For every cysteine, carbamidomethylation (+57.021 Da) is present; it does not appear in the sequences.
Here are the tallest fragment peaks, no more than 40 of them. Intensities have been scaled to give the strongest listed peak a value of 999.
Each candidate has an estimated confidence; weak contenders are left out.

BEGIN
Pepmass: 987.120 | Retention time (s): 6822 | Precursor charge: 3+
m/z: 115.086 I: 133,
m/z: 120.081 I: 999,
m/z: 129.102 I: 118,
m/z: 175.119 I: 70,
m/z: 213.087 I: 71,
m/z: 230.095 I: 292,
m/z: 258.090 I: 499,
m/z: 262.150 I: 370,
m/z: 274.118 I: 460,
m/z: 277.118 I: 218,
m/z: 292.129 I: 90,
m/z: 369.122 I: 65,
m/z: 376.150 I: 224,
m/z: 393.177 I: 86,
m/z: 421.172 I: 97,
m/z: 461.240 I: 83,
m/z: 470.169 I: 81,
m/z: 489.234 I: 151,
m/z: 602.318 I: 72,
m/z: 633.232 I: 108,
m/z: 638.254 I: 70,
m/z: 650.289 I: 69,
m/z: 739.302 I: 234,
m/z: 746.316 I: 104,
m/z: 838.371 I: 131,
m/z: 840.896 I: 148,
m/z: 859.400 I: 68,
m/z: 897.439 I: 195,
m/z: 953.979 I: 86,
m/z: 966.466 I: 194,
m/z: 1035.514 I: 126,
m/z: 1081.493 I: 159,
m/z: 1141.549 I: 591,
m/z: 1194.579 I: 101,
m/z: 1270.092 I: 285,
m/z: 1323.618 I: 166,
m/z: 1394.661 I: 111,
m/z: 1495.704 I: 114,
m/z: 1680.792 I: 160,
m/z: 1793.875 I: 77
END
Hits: {"GSFEPCPDYILGQTAEIDKVTCTDSR": 0.99}
Chemical formula: C125H195N33O46S2
Share of listed intensity explained: 93%
Bond coverage: 18 of 25
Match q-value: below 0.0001
Protein match: Leucine-rich repeat flightless-interacting protein 1 (Lrrfip1, Q3UZ39)
Species: Mus musculus
Observed mass: 2958.338 Da
Order not fixed by the main ion series: G1-F3, P5-C6, P7-D8, G12-Q13, C22-D24
Fragment annotation: 120.08 imm F | 175.12 y1 | 213.09 internal PD | 230.10 internal PC-CO | 258.09 internal PC | 262.15 y2 | 274.12 b3-H2O | 277.12 internal FE | 292.13 b3 | 376.15 internal PDY | 393.18 a4 | 421.17 b4 | 470.17 internal PCPD | 489.23 internal PDYI | 602.32 internal PDYIL | 633.23 internal PCPDY | 638.25 y5 | 739.30 y6 | 746.32 internal PCPDYI | 838.37 y7 | 840.90 y15^2+ | 897.44 y16^2+ | 953.98 y17^2+ | 966.47 y8 | 1035.51 y18^2+ | 1081.49 y9 | 1141.55 y20^2+ | 1194.58 y10 | 1270.09 y22^2+ | 1323.62 y11 | 1394.66 y12 | 1495.70 y13 | 1680.79 y15 | 1793.88 y16

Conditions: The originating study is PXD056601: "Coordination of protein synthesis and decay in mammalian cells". Species sampled: Mus musculus. Proteins were proteolysed with trypsin. Fragment spectra were generated by HCD and measured on Orbitrap Exploris 480.